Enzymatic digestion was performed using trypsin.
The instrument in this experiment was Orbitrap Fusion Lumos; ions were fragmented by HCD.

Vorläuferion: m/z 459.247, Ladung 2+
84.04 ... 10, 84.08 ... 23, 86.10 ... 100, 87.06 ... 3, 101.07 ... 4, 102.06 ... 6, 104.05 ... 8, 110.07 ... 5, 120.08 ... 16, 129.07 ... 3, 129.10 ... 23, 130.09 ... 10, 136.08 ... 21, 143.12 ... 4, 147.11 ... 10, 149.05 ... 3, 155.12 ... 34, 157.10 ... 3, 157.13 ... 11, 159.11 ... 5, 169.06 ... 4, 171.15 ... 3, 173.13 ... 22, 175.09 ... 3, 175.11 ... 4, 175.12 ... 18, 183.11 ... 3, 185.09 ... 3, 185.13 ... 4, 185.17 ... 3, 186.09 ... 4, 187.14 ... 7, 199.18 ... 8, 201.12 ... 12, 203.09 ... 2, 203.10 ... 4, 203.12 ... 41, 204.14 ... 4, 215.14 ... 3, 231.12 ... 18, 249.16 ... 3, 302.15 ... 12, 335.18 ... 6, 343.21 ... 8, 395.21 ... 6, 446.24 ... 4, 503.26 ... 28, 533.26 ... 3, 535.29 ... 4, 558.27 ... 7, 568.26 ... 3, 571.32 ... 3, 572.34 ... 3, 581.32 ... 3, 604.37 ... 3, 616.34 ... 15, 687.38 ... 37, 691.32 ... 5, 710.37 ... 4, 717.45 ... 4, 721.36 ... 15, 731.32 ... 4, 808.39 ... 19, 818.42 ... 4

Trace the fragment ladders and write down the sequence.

Precursor at m/z 459.247 and 2+, hence neutral mass 916.479 Da.

y ions read from the C-terminal end; the starting point is water plus a proton (19.018):
y1 175.12: +156.10 = R
y(n) 446.24: +271.12 = a gap that could be D + R
y(n) 503.26: +57.02 = G
y(n) 616.34: +113.08 = L/I
y(n) 687.38: +71.04 = A
y(n) 818.42: +131.04 = M
From the last y ion up to MH+: 99.07 = V

The b series is read from the N-terminus and starts from a proton (1.007):
b2 231.12: +230.11 = a gap that could be M + V
b3 302.15: +71.03 = A

Putting the steps together: VMALG[271.12]R. This is not a full sequence. Leu and Ile weigh the same, so both are written L.

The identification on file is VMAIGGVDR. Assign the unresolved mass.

The gap of 271.12 is GVD, calculated 271.117.
Calculated mass 916.480 Da; observed 916.479 Da.

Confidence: 0.99
Fragment matches:
mz,ion
86.10,immonium L/I
104.05,immonium M
129.10,internal GV-CO
157.10,internal GV
157.13,internal AI-CO
175.09,internal MA-CO
175.12,y1
185.13,internal AI
203.09,internal MA
203.12,a2
231.12,b2
302.15,b3
446.24,y4
503.26,y5
616.34,y6
687.38,y7
818.42,y8